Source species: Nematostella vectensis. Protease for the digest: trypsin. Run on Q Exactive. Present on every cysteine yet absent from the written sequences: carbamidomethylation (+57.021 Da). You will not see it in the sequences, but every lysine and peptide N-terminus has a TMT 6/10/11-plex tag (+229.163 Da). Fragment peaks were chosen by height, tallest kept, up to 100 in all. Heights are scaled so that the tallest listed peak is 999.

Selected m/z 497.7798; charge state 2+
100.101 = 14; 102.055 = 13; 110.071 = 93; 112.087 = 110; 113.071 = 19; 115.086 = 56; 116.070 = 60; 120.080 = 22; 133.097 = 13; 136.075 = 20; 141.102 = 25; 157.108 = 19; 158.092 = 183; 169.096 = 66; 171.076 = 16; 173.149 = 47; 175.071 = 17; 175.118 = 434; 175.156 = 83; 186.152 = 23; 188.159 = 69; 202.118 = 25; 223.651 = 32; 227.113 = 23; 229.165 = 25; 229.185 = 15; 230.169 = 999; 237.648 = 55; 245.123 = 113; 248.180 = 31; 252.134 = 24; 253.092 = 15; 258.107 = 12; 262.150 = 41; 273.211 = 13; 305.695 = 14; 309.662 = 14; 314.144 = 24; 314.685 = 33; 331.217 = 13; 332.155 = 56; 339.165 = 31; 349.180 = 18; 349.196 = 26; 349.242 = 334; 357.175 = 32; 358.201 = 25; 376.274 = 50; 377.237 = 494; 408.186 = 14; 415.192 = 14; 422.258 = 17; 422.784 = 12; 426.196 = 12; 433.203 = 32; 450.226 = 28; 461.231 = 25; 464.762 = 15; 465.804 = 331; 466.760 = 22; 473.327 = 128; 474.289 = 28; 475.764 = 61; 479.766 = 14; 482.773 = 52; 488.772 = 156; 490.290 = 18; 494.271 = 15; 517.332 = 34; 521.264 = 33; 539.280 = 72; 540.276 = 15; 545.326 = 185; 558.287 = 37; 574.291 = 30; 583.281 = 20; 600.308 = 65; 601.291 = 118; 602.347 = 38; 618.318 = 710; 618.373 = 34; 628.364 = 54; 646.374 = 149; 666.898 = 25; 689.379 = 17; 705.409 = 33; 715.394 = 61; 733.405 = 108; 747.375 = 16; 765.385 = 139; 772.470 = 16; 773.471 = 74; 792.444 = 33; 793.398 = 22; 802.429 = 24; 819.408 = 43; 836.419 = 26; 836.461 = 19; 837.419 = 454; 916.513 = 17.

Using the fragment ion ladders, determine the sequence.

Given a precursor m/z of 497.7798 and a charge of 2+, the neutral mass equals 993.545 Da.

Reading from the C-terminal end, the y series starts at water plus a proton (19.018):
y1 175.118: +156.100 = R
y2 262.150: +87.032 = S
y3 349.180: +87.030 = S
y4 450.226: +101.046 = T
y5 521.264: +71.038 = A
y6 618.318: +97.054 = P
MH+ minus the last y ion: 376.23 = F with the terminal +229.16

With a proton (1.007) as the starting point, the b ladder from the N-terminus reads:
b1 377.237: +376.230 = F with the terminal +229.16
b2 474.289: +97.052 = P
b3 545.326: +71.037 = A
b4 646.374: +101.048 = T
b5 733.405: +87.031 = S
From the last b ion to the whole peptide (MH+ - H2O): 243.14 = a gap consistent with R + S

matched_peptide = FPATSSR; calculated_mass = 993.545 Da.

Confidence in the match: 99%
Fragment matches:
112.087 imm. R-NH3
120.080 imm. F
141.102 int(PA-CO)
157.108 y1-H2O
158.092 y1-NH3
169.096 int(PA)
175.071 int(SS)
175.118 y1
230.169 intact tag
245.123 y2-NH3
252.134 y5-H2O^2
262.150 y2
309.662 y6^2
332.155 y3-NH3
349.180 y3
349.242 a1
357.175 int(PATS)
377.237 b1
433.203 y4-NH3
450.226 y4
474.289 b2
488.772 p-H2O^2
517.332 a3
521.264 y5
545.326 b3
600.308 y6-H2O
601.291 y6-NH3
618.318 y6
628.364 b4-H2O
646.374 b4
705.409 a5
715.394 b5-H2O
733.405 b5
802.429 b6-H2O